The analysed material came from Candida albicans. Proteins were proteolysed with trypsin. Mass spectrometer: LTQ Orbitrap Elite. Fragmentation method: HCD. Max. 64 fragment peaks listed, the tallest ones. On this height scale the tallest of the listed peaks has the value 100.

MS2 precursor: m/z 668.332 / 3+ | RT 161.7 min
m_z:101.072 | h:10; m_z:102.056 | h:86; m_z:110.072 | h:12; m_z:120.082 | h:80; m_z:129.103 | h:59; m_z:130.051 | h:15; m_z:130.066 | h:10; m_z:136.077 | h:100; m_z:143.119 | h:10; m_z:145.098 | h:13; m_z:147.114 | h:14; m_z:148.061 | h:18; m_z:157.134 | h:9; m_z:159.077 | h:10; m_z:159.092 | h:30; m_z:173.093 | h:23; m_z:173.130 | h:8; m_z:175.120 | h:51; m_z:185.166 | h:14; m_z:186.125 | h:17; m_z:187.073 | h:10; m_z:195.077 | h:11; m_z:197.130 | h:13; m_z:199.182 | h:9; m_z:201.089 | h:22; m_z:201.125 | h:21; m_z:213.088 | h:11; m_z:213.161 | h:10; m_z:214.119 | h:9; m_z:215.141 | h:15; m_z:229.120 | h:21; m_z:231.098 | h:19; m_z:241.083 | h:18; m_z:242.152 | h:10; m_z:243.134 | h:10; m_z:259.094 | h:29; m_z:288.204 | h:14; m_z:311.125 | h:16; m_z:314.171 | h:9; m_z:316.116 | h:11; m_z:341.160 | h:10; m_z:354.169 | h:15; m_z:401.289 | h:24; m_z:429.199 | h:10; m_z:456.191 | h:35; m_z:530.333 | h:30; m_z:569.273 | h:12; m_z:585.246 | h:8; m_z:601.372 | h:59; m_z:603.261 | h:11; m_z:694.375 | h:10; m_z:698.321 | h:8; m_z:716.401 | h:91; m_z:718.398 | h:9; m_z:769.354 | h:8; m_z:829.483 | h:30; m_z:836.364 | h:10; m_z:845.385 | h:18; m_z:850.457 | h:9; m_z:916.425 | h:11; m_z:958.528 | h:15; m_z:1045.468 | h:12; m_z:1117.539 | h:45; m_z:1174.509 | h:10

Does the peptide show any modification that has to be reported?
No, nothing to report.

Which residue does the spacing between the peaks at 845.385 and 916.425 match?
The difference is 71.040, which corresponds to alanine (A), residue mass 71.037.

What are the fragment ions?
175.12 -> y1 +R; 288.20 -> y2 +L; 401.29 -> y3 +L; 530.33 -> y4 +E; 601.37 -> y5 +A; 716.40 -> y6 +D; 829.48 -> y7 +L; 958.53 -> y8 +E; 603.26 -> b5; 845.39 -> b7 +IE; 916.43 -> b8 +A; 1045.47 -> b9 +E; 1174.51 -> b10 +E; 585.25 -> b5-H2O; 314.17 -> internal IEA; 316.12 -> internal DAE; 429.20 -> internal DIEA; 456.19 -> internal PGWD; 569.27 -> internal PGWDI; 698.32 -> internal PGWDIE; 102.06 -> imm E; 120.08 -> imm F; 159.09 -> imm W

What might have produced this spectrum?
FPGWDIEAEELDAELLR
Match confidence: 0.99
Also possible: none